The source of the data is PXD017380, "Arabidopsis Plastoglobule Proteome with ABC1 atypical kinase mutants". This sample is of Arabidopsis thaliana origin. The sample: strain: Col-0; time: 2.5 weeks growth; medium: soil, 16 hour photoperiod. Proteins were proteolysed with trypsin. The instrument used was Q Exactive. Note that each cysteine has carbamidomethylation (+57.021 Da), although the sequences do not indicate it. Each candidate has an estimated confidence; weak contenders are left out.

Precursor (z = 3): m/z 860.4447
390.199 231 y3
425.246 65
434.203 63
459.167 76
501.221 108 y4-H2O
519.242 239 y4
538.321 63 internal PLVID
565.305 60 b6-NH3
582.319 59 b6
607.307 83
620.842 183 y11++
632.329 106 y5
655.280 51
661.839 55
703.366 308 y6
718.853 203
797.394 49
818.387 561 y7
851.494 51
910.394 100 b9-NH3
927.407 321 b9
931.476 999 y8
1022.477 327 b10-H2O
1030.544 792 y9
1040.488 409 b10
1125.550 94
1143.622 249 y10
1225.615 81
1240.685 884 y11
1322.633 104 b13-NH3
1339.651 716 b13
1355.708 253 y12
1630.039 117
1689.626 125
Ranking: {"TNGPVLDDDILADPLVIDAIENEK": "50%", "TNGPVLDDDIIADPLVIDAIENEK": "50%"}
Mass alone cannot separate the I and L versions.